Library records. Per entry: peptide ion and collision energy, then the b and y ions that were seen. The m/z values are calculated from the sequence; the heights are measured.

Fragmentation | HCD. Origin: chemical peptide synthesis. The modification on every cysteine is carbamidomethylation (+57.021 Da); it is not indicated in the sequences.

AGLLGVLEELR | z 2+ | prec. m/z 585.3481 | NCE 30
175.119; 6 y1 | 242.150; 42 b3 |
288.203; 4 y2 | 355.234; 3 b4 |
412.255; 6 b5 | 417.246; 6 y3 |
464.777; 3 y8²⁺ | 511.324; 5 b6 |
546.288; 15 y4 | 659.372; 45 y5 |
758.441; 15 y6 | 815.462; 100 y7 |
928.546; 26 y8 | 1041.630; 1 y9

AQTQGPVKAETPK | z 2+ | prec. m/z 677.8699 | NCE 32
147.113; 20 y1 | 200.103; 78 b2 |
244.166; 100 y2 | 301.151; 26 b3 |
345.213; 23 y3 | 429.209; 4 b4 |
435.258; 4 y8²⁺ | 463.769; 9 y9²⁺ |
474.256; 5 y4 | 486.231; 5 b5 |
527.798; 6 y10²⁺ | 545.293; 18 y5 |
578.322; 59 y11²⁺ | 642.351; 8 y12²⁺ |
673.388; 15 y6 | 682.352; 8 b7 |
772.456; 4 y7 | 869.509; 35 y8 |
881.484; 6 b9 | 926.531; 80 y9 |
1010.527; 14 b10 | 1054.589; 17 y10 |
1111.574; 27 b11 | 1155.637; 64 y11

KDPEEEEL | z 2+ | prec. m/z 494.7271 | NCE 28
132.102; 75 y1 | 244.129; 18 b2 |
261.145; 8 y2 | 300.137; 1 b5²⁺ |
341.182; 3 b3 | 364.659; 5 b6²⁺ |
390.187; 2 y3 | 429.180; 4 b7²⁺ |
470.225; 16 b4 | 519.230; 1 y4 |
599.267; 31 b5 | 728.310; 70 b6 |
745.325; 8 y6 | 857.352; 100 b7

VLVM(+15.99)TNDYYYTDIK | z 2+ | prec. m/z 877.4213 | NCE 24
147.113; 14 y1 | 213.160; 96 b2 |
260.197; 26 y2 | 312.228; 33 b3 |
375.224; 17 y3 | 459.264; 24 b4 |
476.271; 29 y4 | 560.311; 6 b5 |
639.335; 33 y5 | 674.354; 3 b6 |
721.811; 46 y11²⁺ | 771.345; 100 y12²⁺ |
789.381; 7 b7 | 802.398; 32 y6 |
827.887; 18 y13²⁺ | 952.444; 7 b8 |
965.461; 24 y7 | 1080.488; 24 y8 |
1115.508; 8 b9 | 1194.531; 39 y9 |
1278.571; 7 b10 | 1295.579; 83 y10 |
1379.619; 7 b11 | 1442.614; 64 y11 |
1494.646; 4 b12 | 1541.683; 29 y12

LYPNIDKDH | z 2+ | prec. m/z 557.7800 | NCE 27
156.077; 5 y1 | 277.155; 8 b2 |
371.180; 1 y6²⁺ | 399.199; 3 y3 |
419.706; 100 y7²⁺ | 501.238; 8 y8²⁺ |
514.226; 4 y4 | 627.310; 5 y5 |
741.353; 6 y6 | 838.405; 40 y7

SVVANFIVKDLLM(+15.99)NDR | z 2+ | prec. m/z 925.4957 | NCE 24
175.119; 70 y1 | 187.108; 26 b2 |
286.176; 43 b3 | 357.213; 30 b4 |
404.189; 7 y3 | 471.256; 9 b5 |
551.224; 28 y4 | 618.325; 50 b6 |
664.308; 22 y5 | 690.371; 11 y11²⁺ |
731.409; 30 b7 | 747.393; 41 y12²⁺ |
777.392; 52 y6 | 782.911; 63 y13²⁺ |
830.477; 9 b8 | 832.445; 78 y14²⁺ |
892.419; 96 y7 | 1020.514; 100 y8 |
1073.599; 33 b10 | 1119.583; 91 y9 |
1232.667; 65 y10 | 1675.872; 13 b15

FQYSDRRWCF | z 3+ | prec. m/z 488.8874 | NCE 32
166.086; 24 y1 | 276.134; 7 b2 |
326.117; 3 y2 | 412.703; 24 y5²⁺ |
470.216; 1 y6²⁺ | 513.732; 10 y7²⁺ |
595.264; 100 y8²⁺ | 650.288; 13 b9²⁺ |
659.293; 52 y9²⁺ | 668.297; 2 y4

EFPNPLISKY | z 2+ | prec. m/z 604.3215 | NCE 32
182.081; 9 y1 | 277.118; 13 b2 |
310.176; 15 y2 | 360.718; 11 y6²⁺ |
397.208; 32 y3 | 417.740; 3 y7²⁺ |
466.266; 42 y8²⁺ | 510.292; 22 y4 |
539.800; 3 y9²⁺ | 623.376; 8 y5 |
720.429; 100 y6 | 834.472; 15 y7 |
931.525; 51 y8

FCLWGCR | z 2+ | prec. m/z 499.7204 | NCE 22
175.119; 2 y1 | 308.106; 59 b2 |
335.150; 2 y2 | 346.171; 2 y5²⁺ |
392.171; 26 y3 | 421.190; 21 b3 |
426.186; 13 y6²⁺ | 578.250; 59 y4 |
607.270; 5 b4 | 691.334; 100 y5 |
851.365; 13 y6

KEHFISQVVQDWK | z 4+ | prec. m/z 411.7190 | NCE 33
147.113; 34 y1 | 258.145; 3 b2 |
271.640; 4 b4²⁺ | 288.642; 1 y4²⁺ |
328.182; 13 b5²⁺ | 333.192; 100 y2 |
338.177; 2 y5²⁺ | 371.698; 23 b6²⁺ |
395.204; 16 b3 | 435.727; 51 b7²⁺ |
448.219; 22 y3 | 485.261; 13 b8²⁺ |
542.272; 20 b4 | 576.278; 45 y4 |
655.356; 19 b5 | 675.346; 15 y5 |
742.388; 9 b6 | 870.447; 25 b7 |
969.515; 3 b8

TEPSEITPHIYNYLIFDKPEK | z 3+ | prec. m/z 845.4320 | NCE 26
231.098; 45 b2 | 373.208; 11 y3 |
438.745; 5 y7²⁺ | 501.303; 18 y4 |
616.330; 5 y5 | 715.372; 9 y11²⁺ |
763.398; 27 y6 | 771.914; 5 y12²⁺ |
840.443; 9 y13²⁺ | 876.483; 16 y7 |
888.970; 34 y14²⁺ | 939.493; 25 y15²⁺ |
989.567; 7 y8 | 996.035; 16 y16²⁺ |
1060.557; 18 y17²⁺ | 1104.073; 25 y18²⁺ |
1152.599; 100 y19²⁺ | 1266.673; 5 y10 |
1429.736; 9 y11 | 1542.820; 2 y12 |
1776.932; 5 y14